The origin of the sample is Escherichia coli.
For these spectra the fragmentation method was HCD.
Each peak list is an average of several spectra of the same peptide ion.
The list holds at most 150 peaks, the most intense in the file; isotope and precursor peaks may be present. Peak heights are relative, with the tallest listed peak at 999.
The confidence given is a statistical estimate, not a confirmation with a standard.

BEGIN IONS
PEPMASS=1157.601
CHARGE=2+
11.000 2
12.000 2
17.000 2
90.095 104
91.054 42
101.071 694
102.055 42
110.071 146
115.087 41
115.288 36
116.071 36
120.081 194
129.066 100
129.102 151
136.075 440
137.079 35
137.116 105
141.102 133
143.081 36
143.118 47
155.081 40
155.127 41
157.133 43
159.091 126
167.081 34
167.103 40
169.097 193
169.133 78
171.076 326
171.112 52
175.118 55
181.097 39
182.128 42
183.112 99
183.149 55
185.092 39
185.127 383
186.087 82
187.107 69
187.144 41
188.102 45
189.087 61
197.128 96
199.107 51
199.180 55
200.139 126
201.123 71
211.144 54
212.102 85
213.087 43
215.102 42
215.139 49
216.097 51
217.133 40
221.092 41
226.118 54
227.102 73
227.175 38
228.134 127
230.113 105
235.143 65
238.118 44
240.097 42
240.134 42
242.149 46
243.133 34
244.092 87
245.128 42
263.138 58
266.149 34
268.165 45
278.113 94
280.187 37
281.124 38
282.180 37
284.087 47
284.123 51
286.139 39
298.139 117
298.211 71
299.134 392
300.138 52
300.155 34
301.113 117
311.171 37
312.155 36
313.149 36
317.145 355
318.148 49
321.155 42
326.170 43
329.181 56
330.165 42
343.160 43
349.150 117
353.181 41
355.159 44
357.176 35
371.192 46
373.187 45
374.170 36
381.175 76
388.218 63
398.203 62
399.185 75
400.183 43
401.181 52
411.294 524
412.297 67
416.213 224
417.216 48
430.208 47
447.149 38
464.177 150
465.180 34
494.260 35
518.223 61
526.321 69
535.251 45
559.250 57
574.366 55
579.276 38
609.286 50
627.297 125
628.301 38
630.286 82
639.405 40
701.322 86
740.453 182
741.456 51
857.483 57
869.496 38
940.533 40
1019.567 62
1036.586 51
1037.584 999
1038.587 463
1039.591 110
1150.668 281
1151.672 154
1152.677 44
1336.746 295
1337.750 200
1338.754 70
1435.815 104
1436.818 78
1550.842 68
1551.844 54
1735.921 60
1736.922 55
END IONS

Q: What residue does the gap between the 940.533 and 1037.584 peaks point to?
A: The observed gap, 97.051, agrees with the residue mass of proline (P), 97.053.

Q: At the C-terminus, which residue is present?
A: Arginine (R)

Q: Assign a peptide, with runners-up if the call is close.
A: {"STQVYGQDVWLPAETLDLIR[Label:13C(6)15N(4)]": "99%"}

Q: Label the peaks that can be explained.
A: 1037.584 y9, 101.071 imm Q, 411.294 y3, 1038.587 y9 M+1, 136.075 imm Y, 299.134 b3-H2O, 185.127 y1, 317.145 b3, 171.076 b2-H2O, 1336.746 y11, 1150.668 y10, 416.213 b4, 1337.750 y11 M+1, 169.097 internal-PA, 740.453 y6, 1151.672 y10 M+1, 464.177 internal-YGQD, 141.102 internal-PA-CO, 228.134 internal-QV, 159.091 imm W, 200.139 internal-QV-CO, 627.297 internal-PAETLD, 298.139 internal-PAE, 301.113 internal-GQD, 349.150 internal-YGQ, 1039.591 y9 M+2, 230.113 internal-TQ, 1435.815 y12, 197.128 internal-TL-H2O, 244.092 internal-QD, 212.102 internal-TQ-H2O, 186.087 internal-GQ, 1436.818 y12 M+1, 399.185 b4-NH3, 298.211 y2, 1338.754 y11 M+2, 187.107 internal-DV-CO, 526.321 y4, 1550.842 y13, 412.297 y3 M+1, 235.143 internal-VY-CO, 388.218 a4, 1019.567 y9-H2O, 398.203 b4-H2O, 189.087 b2, 1735.921 y15, 263.138 internal-VY, 329.181 internal-TQV, 199.180 internal-LI-CO, 183.149 internal-LP-CO, 1736.922 y15 M+1, 1551.844 y13 M+1, 211.144 internal-LP, 401.181 internal-DVW, 300.138 b3-H2O M+1, 216.097 internal-QD-CO, 741.456 y6 M+1, 318.148 b3 M+1, 215.139 internal-TL, 417.216 b4 M+1, 1152.677 y10 M+2, 343.160 internal-QDV, 400.183 internal-GQDV, 330.165 internal-TLD, 215.102 internal-DV, 102.055 imm E, 221.092 internal-YG, 187.144 internal-TL-CO, 639.405 y5, 940.533 y8, 628.301 internal-PAETLD M+1, 869.496 y7, 227.175 internal-LI, 579.276 b5, 311.171 internal-TQV-H2O, 282.180 internal-LPA, 312.155 internal-TLD-H2O, 137.079 imm Y M+1, 465.180 internal-YGQD M+1

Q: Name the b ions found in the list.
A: b2, b3, b4 and b5.

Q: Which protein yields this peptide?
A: Isocitrate dehydrogenase [NADP] (icd, P08200), residues 74 to 93.

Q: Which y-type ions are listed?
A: y1, y2, y3, y4, y5, y6, y7, y8, y9, y10, y11, y12, y13 and y15.